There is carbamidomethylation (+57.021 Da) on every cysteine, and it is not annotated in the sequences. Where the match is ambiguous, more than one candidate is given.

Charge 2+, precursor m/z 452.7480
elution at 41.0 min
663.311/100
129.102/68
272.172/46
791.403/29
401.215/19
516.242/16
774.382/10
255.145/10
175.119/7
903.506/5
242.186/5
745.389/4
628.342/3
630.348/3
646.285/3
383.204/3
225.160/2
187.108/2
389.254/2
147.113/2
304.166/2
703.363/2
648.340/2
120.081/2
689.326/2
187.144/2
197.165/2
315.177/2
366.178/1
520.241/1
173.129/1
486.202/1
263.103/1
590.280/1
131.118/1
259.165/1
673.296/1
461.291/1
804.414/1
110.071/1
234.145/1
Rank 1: LKFDEPR - 99%
Mods: none; Molecular formula: C41H65N11O12; Mass error: +0.0 ppm; Bonds covered: 6 of 6; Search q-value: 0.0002; Precursor neutral mass: 903.481 Da
Fragment ions:
ion	m/z
y1	175.119
y2	272.172
y3	401.215
y4	516.242
y5	663.311
y6	791.403
b2	242.186
b3	389.254
y2-NH3	255.145
y3-H2O	383.204
y5-NH3	646.285
y6-NH3	774.382
b2-NH3	225.160
internal-FD	263.103
internal-KFDE	520.241
F immonium	120.081

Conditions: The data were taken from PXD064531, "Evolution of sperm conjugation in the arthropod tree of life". Digest: trypsin. Mass spectrometer used: Orbitrap Fusion Lumos.